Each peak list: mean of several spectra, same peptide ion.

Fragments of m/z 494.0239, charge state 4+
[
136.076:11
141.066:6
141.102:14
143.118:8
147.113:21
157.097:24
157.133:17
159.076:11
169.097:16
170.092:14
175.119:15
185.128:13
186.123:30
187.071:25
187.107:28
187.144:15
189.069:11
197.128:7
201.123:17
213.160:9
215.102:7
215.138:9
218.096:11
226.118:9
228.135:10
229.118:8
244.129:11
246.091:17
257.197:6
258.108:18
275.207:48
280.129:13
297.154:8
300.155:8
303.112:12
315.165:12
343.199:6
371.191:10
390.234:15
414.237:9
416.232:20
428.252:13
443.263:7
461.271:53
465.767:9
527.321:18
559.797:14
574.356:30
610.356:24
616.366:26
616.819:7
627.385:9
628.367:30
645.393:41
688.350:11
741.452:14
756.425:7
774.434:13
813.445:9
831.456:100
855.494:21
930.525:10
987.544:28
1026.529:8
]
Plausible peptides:
  VEK[Carbamidomethyl]ITLNMGVGEAIADKK, fair, 70%
  [Carbamidomethyl]-VEKITLNMGVGEAIADKK, speculative, 25%
  VE[Carbamidomethyl]KITLNMGVGEAIADKK, speculative, 5%
The fragments leave the site open.
Protein: Large ribosomal subunit protein uL5 (rplE, P62399)
Protein positions: 31-48
Organism: Escherichia coli
Matched peaks (best match):
y1: 147.113
int GV: 157.097
int AI-28: 157.133
int GE-28: 159.076
int AI: 185.128
int GE: 187.071
y3-17^2: 187.107
int IT-28: 187.144
int MG: 189.069
int IT-18: 197.128
a2: 201.123
int IT: 215.138
int NM-28: 218.096
int LN: 228.135
b2: 229.118
int DK: 244.129
int NM: 246.091
y2-18: 257.197
int GEA: 258.108
y2: 275.207
int EK[Carbamidomethyl]-18: 297.154
int IAD: 300.155
int NMG: 303.112
int EK[Carbamidomethyl]: 315.165
int GEAI: 371.191
y3: 390.234
b3: 414.237
y8^2: 416.232
b7^2: 428.252
y4-18: 443.263
y4: 461.271
y9^2: 465.767
b4: 527.321
y11^2: 559.797
y5: 574.356
b5-18: 610.356
y12^2: 616.819
y6-18: 627.385
b5: 628.367
y6: 645.393
b6: 741.452
y7-18: 756.425
y7: 774.434
y8-18: 813.445
y8: 831.456
b7: 855.494
y9: 930.525
y10: 987.544
b9-17: 1026.529

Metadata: Sample species: Escherichia coli. Peptide fragmentation: HCD.